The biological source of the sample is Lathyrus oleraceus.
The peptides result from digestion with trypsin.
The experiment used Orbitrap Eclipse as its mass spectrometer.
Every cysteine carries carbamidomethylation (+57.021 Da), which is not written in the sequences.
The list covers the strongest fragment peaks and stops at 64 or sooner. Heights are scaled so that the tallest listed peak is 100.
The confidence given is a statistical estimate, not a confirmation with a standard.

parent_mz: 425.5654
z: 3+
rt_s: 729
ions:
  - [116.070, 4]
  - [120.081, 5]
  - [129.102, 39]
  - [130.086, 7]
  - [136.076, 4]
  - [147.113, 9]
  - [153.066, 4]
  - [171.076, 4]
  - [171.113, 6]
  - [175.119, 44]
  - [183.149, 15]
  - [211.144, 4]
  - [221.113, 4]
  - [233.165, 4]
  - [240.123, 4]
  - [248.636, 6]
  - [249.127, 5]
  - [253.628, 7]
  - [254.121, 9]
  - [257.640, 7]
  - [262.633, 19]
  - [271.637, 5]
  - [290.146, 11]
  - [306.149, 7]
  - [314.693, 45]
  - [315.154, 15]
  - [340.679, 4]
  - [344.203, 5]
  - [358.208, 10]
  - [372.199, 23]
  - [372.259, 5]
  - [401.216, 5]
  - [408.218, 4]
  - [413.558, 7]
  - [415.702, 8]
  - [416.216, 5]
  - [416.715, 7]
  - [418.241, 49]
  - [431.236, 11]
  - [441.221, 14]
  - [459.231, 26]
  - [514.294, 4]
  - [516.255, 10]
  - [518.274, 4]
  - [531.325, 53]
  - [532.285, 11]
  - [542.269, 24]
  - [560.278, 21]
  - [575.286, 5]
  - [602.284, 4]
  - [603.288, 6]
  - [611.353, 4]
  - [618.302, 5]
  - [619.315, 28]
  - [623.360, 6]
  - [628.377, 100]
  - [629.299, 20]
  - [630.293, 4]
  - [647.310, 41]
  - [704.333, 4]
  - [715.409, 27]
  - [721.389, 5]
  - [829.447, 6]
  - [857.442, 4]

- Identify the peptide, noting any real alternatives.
  RTNSTSPLKDR
Match probability: 99%

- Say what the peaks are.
  175.119 -> y1 | 183.149 -> int(PL-CO) | 211.144 -> int(PL) | 221.113 -> b4-H2O(2+) | 271.637 -> b5-H2O(2+) | 290.146 -> y2 | 314.693 -> y5(2+) | 315.154 -> b6-H2O(2+) | 344.203 -> a3 | 358.208 -> y6(2+) | 372.199 -> b3 | 401.216 -> y3-NH3 | 418.241 -> y3 | 431.236 -> a4 | 441.221 -> b4-H2O | 459.231 -> b4 | 514.294 -> y4-NH3 | 531.325 -> y4 | 532.285 -> a5 | 542.269 -> b5-H2O | 560.278 -> b5 | 611.353 -> y5-NH3 | 619.315 -> a6 | 628.377 -> y5 | 629.299 -> b6-H2O | 647.310 -> b6 | 715.409 -> y6 | 829.447 -> a8 | 857.442 -> b8

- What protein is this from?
  HNH nuclease domain-containing protein (KIW84_041654, A0A9D5ALM9, Pisum sativum), residues 21 to 31.

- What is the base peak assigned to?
  The m/z 628.377 peak is y5, meaning the last 5 residues (PLKDR), charge 1+.

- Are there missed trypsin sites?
  Total missed: 2 (after R1 and K9).

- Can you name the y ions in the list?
  y1, y2, y3, y4, y5 and y6.